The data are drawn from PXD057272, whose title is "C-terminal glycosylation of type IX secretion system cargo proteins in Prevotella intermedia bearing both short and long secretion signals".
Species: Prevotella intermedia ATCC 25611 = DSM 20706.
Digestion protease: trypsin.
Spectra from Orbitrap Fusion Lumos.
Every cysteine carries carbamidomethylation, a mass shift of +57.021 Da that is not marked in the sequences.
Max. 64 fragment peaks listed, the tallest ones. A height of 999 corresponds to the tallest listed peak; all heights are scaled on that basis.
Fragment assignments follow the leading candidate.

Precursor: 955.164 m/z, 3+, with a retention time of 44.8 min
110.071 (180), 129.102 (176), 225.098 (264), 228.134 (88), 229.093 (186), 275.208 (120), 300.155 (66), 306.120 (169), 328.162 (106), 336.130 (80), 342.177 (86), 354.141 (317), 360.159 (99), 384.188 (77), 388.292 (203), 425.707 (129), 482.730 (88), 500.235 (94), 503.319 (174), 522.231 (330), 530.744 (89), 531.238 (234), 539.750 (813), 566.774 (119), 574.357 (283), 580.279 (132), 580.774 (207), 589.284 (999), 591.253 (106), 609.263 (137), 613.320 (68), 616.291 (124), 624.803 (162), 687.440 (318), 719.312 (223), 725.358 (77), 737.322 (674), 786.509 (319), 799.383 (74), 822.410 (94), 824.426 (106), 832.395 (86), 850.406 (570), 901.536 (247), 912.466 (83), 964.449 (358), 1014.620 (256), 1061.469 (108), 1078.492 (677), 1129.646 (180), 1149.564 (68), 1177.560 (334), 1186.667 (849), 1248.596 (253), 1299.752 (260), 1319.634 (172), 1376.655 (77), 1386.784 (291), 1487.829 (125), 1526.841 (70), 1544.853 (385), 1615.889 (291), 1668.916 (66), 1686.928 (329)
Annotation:
275.208,y2 +KK
388.292,y3 +L
503.319,y4 +D
574.357,y5 +A
687.440,y6 +L
786.509,y7 +V
901.536,y8 +D
1014.620,y9 +L
1129.646,y10 +D
1186.667,y11 +G
1299.752,y12 +L
1386.784,y13 +S
1487.829,y14 +T
1544.853,y15 +G
1615.889,y16 +A
1686.928,y17 +A
225.098,b2 +HS
354.141,b3 +E
522.231,b5 +PA
609.263,b6 +S
737.322,b7 +Q
850.406,b8 +I
425.707,b8 2+
964.449,b9 +N
482.730,b9 2+
1078.492,b10 +N
539.750,b10 2+
1177.560,b11 +V
589.284,b11 2+
1248.596,b12 +A
624.803,b12 2+
1319.634,b13 +A
1376.655,b14 +G
129.102,y1-H2O
1526.841,y15-H2O
1668.916,y17-H2O
336.130,b3-H2O
591.253,b6-H2O
719.312,b7-H2O
360.159,b7-H2O 2+
832.395,b8-H2O
1061.469,b10-NH3
530.744,b10-H2O 2+
531.238,b10-NH3 2+
580.279,b11-H2O 2+
580.774,b11-NH3 2+
616.291,b12-NH3 2+
822.410,a8
1149.564,a11
228.134,int IN
229.093,int NN
300.155,int LAD
328.162,int NNV
342.177,int INN
384.188,int PASQ
110.071,imm. H
Likeliest peptide: HSEPASQINNVAAGTSLGDLDVLADLKK
How sure: very strong, 99%
Runners-up: nothing close
Modified residues: none | Monoisotopic mass: 2862.4723 Da | Share of listed intensity explained: 95% | Backbone bonds with an ion: 24 of 27 | Residues whose order the peaks leave open: H1-S2, P4-A5